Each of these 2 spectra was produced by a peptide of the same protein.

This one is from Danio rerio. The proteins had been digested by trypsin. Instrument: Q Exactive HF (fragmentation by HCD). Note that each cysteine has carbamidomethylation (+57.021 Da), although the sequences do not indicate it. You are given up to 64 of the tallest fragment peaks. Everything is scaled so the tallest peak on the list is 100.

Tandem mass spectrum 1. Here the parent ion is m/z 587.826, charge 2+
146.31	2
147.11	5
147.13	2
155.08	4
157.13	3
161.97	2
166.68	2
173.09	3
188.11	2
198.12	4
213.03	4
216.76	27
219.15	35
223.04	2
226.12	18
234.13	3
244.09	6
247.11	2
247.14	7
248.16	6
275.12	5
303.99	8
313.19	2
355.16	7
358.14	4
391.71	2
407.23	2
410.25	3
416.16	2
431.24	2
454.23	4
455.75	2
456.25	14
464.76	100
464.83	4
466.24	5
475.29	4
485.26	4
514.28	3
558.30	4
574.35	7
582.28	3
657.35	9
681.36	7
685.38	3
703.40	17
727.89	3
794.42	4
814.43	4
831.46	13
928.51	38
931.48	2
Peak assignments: y1 147.11, internal PQ-CO 198.12, a2 219.15, internal PQ 226.12, b2 247.14, y2 248.16, internal PQE 355.16, y7-H2O 2+ 407.23, internal VPQE 454.23, y8-H2O 2+ 455.75, y8-NH3 2+ 456.25, y8 2+ 464.76, y4 475.29, y5 574.35, internal PQEVQV 681.36, y6 703.40, y7-NH3 814.43, y7 831.46, y8 928.51
Leading candidate: FVPQEVQVTK 0.99

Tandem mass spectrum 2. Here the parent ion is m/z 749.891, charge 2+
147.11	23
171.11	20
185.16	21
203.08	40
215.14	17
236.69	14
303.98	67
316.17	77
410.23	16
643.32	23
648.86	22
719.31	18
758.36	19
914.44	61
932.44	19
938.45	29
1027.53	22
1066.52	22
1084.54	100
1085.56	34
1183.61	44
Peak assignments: y1 147.11, internal GL 171.11, b2 203.08, b3 316.17, y5 643.32, y12 2+ 648.86, y6 758.36, y8 914.44, y9 1027.53, y10-H2O 1066.52, y10 1084.54, y11 1183.61
Leading candidate: MALVGLGVDHDMLK 0.99

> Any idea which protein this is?
Cytochrome b-c1 complex subunit 2, mitochondrial (uqcrc2b, Q6IQ59).

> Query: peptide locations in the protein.
FVPQEVQVTK (34-43), MALVGLGVDHDMLK (219-232).

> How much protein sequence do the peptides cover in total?
5% of the sequence (24 out of 454 residues).